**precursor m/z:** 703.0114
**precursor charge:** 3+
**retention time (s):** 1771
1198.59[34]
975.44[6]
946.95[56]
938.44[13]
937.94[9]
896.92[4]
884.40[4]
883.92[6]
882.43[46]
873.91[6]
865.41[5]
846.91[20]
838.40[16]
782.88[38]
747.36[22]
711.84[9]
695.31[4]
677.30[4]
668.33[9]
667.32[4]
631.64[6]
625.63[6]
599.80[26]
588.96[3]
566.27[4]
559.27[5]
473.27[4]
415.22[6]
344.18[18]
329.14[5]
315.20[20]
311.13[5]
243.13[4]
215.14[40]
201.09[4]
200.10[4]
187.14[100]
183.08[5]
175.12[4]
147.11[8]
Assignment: TLEAQAASHPPMRDESAPAK
Chance of being right: 0.99
Mods: none; Chemical formula: C88H143N27O31S; Theoretical neutral mass: 2106.0164 Da; Mass error: -1.9 ppm; Bonds covered: 11 of 19; Stretches of unproven order: T1-L2, P10-E15, S16-A17, P18-A19
Fragment assignments: a2 187.14 | y18(2+) 946.95 | y17(2+) 882.43 | b2 215.14 | y15(2+) 782.88 | y11 1198.59 | y11(2+) 599.80 | y14(2+) 747.36 | y3 315.20 | y16(2+) 846.91 | b3 344.18 | y16-17(2+) 838.40 | y18-17(2+) 938.44 | y13(2+) 711.84 | y18-18(2+) 937.94 | y12(2+) 668.33 | y1 147.11 | b4 415.22 | y17-17(2+) 873.91 | y18(3+) 631.64 | int(EA-18) 183.08 | int(EAQ) 329.14 | int(EAQ-18) 311.13 | y5 473.27 | int(AQ) 200.10 | int(LE) 243.13 | int(EA) 201.09 | b17(2+) 896.92

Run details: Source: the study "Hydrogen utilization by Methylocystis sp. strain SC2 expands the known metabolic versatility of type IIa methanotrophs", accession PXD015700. In terms of species, the sample is from Methylocystis hydrogenophila. The sample: strain: SC2; material: cells. Protease for the digest: trypsin. Instrument used: Q Exactive.